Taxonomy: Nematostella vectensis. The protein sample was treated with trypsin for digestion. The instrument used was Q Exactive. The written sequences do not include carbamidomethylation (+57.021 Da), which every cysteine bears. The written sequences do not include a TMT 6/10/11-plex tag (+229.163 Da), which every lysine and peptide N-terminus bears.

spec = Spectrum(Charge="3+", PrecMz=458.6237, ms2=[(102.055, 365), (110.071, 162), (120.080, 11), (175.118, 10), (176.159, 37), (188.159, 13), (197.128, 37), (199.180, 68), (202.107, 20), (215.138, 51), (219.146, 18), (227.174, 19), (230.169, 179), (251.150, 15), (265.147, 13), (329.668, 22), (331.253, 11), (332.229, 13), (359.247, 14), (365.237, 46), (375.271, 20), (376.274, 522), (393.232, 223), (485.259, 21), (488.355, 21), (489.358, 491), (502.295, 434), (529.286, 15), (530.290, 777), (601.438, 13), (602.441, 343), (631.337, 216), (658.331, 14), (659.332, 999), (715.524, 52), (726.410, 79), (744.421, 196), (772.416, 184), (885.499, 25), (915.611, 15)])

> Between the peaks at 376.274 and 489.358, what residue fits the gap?
They sit 113.084 apart, and that matches leucine or isoleucine (L/I) (residue mass 113.084).

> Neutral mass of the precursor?
Evaluating 3 × (m/z − 1.00728) gives 1372.849 Da.

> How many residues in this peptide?
It contains 7 residues.

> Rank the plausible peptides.
1) YHEILIK, probability 99%

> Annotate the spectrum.
y1 (376.274); y2 (489.358); y3 (602.441); y4 (715.524); b1 (393.232); b2 (530.290); b3 (659.332); b4 (772.416); b5 (885.499); y1-NH3 (359.247); a1 (365.237); a2 (502.295); a3 (631.337); a4 (744.421); internal IL-CO (199.180); internal IL (227.174); imm(E) (102.055); imm(H) (110.071); intact tag (230.169)